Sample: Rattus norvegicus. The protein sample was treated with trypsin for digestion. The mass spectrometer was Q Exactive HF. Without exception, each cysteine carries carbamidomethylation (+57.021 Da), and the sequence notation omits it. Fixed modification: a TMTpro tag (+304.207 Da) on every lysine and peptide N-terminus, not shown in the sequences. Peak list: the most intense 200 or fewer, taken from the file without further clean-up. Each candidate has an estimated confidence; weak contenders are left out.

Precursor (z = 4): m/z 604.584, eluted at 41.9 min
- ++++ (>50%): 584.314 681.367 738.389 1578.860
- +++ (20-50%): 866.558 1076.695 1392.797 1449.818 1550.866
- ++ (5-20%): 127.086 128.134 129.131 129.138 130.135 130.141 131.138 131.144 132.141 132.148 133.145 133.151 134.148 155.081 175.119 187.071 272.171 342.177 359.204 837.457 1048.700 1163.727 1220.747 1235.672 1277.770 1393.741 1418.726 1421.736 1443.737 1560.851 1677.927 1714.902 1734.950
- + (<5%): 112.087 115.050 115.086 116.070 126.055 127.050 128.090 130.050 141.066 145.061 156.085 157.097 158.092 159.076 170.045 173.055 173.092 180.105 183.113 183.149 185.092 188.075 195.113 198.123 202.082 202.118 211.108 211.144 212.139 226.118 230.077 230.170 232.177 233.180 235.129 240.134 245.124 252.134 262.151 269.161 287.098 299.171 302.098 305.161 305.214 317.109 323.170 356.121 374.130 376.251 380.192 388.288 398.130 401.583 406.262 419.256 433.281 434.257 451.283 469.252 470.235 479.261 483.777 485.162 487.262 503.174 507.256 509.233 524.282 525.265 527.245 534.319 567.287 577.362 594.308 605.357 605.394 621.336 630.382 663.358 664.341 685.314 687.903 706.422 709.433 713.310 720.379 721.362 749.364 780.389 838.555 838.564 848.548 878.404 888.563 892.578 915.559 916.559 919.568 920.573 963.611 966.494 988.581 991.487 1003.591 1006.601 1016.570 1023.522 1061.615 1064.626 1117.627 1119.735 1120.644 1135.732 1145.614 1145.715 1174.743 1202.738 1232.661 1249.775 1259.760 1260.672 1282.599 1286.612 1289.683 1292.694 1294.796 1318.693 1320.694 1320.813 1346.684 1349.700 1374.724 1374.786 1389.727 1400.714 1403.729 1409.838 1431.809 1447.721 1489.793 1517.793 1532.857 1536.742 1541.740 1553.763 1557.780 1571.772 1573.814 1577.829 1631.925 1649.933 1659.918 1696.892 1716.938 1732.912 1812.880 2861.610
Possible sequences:
#1 EKPLSGGDGEVGPPQPSR [99%]
Chemical formula: C92[13C]14H173N25[15N]4O34
Matched intensity: 83%
Bond coverage: 17 of 17
Source protein: Protein bassoon (Bsn, O88778)
Protein's organism: Rattus norvegicus
Order taken from the database: none
Identified fragments:
ion	m/z
imm. R-NH3	112.087
internal GG	115.050
internal SG-H2O	127.050
internal GP-CO	127.086
internal GP-CO iso1	128.090
reporter ion	128.134
reporter ion	129.131
reporter ion	129.138
reporter ion	130.135
reporter ion	130.141
reporter ion	131.138
reporter ion	131.144
reporter ion	132.141
reporter ion	132.148
reporter ion	133.145
reporter ion	133.151
reporter ion	134.148
internal SG	145.061
internal GP	155.081
internal GP iso1	156.085
internal VG	157.097
y1-NH3	158.092
internal GE-CO	159.076
internal GD	173.055
y1	175.119
y3²⁺	180.105
internal PL-CO	183.149
internal PS	185.092
internal GE	187.071
internal GE iso1	188.075
internal PP	195.113
internal PQ-CO	198.123
internal SGG	202.082
internal PL	211.144
internal PQ	226.118
internal GGD	230.077
y4-H2O²⁺	235.129
y2-NH3	245.124
internal GPP	252.134
y2	262.151
internal GGDG	287.098
internal DGE	302.098
tag ion	305.214
internal SGGD	317.109
internal PPQ	323.170
y3-NH3	342.177
y3	359.204
internal GPPQ	380.192
a1	406.262
b1	434.257
y4-H2O	469.252
y4-NH3	470.235
y4	487.262
internal PPQPS	507.256
internal PLSGGD	527.245
y5-NH3	567.287
y5	584.314
b7-H2O²⁺	630.382
y6-H2O	663.358
y6-NH3	664.341
y6	681.367
b8-H2O²⁺	687.903
y7-H2O	720.379
y7-NH3	721.362
y7	738.389
y8	837.457
a2	838.564
b2-H2O	848.548
b2	866.558
b3	963.611
y9	966.494
y10	1023.522
a4	1048.700
b4	1076.695
a5	1135.732
b5-H2O	1145.715
b5	1163.727
b6-H2O	1202.738
b6	1220.747
a7	1249.775
b7-H2O	1259.760
b7	1277.770
b8-H2O	1374.786
b8	1392.797
b9-H2O	1431.809
b9	1449.818
a10	1550.866
b10-H2O	1560.851
b10	1578.860
a11	1649.933
b11-H2O	1659.918
b11	1677.927
b12-H2O	1716.938
b12	1734.950